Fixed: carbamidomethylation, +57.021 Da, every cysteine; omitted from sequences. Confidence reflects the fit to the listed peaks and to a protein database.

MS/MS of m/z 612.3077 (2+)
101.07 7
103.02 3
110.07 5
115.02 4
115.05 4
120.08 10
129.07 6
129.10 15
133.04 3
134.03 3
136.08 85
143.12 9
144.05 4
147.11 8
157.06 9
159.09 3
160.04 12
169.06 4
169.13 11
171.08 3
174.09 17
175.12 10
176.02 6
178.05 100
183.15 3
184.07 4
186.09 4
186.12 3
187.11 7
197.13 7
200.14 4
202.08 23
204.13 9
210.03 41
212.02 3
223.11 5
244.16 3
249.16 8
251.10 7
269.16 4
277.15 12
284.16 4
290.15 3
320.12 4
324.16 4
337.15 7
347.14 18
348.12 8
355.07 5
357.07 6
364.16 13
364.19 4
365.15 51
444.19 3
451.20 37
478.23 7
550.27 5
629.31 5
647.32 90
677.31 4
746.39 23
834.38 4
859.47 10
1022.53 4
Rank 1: NSYLVPVSCGK [confident, 99%]
Modifications: only the fixed ones; Formula: C53H86N14O17S; Calculated monoisotopic mass: 1222.6016 Da; Mass error: -0.6 ppm; Explained intensity: 64%; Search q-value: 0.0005; Order not shown by the fragments: N1-S2
Fragment matches:
647.32  y6
136.08  imm. Y
365.15  b3
451.20  y4
746.39  y7
202.08  b2
347.14  b3-H2O
174.09  a2
129.10  y1-H2O
364.16  y3
277.15  int(YL)
169.13  int(VP-CO)
859.47  y8
204.13  y2
249.16  int(YL-CO)
348.12  b3-NH3
147.11  y1
187.11  y2-NH3
197.13  int(VP)
478.23  b4
337.15  a3
251.10  int(SY)
223.11  int(SY-CO)
629.31  y6-H2O
550.27  y5
284.16  int(PVS)
324.16  y6^2+
184.07  b2-H2O
1022.53  y9
364.19  int(SYL)
444.19  int(PVSC)
186.12  y2-H2O
133.04  imm. C(cam)

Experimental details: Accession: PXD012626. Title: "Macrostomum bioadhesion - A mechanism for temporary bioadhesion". Organism of origin: Macrostomum lignano. Experimental condition: strain: DV1; material: adhesive footprints. Digestion enzyme: trypsin. Acquisition: HCD on Q Exactive.